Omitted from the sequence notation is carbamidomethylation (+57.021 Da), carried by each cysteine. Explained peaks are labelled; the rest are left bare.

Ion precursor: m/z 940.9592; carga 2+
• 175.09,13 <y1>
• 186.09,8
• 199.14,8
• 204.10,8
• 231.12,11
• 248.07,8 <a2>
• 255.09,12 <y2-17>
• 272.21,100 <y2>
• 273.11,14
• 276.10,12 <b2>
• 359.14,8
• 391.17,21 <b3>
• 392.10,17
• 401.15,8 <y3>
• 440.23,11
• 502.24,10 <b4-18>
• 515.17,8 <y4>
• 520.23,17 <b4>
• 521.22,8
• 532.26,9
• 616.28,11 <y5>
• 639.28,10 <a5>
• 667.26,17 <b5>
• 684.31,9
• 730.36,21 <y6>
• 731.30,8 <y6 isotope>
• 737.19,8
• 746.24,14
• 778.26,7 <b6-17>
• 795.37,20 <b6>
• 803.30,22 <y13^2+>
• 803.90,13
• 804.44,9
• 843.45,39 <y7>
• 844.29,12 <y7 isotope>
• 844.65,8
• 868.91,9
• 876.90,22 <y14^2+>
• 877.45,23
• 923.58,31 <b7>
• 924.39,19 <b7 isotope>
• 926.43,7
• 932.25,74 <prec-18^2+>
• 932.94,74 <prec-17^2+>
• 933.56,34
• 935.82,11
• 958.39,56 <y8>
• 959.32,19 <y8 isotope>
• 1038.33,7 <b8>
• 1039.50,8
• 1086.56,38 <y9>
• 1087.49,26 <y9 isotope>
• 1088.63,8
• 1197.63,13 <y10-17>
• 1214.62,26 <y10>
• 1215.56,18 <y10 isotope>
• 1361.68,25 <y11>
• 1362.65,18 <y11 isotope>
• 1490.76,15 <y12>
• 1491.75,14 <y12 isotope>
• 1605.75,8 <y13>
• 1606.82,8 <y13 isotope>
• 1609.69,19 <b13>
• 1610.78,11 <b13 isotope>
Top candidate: KFDEFQKDLNTNEPR
How sure: 0.99
Lower-ranked matches: nothing close
Elemental formula: C82H125N23O28; Calculated monoisotopic mass: 1879.9064 Da; Precursor error: -1.4 ppm; Backbone bonds with an ion: 14 of 14; Protein's organism: Homo sapiens; Measured neutral mass: 1879.904 Da

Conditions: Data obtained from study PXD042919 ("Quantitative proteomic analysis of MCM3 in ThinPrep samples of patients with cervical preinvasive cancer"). Sample organism: Homo sapiens. Conditions of this sample: material: cervical cytology cells (ThinPrep liquid-based sample); method: Orbitrap Fusion Lumos, DDA. Proteins were subjected to digestion with trypsin. Fragment tolerance: 0.5 m/z.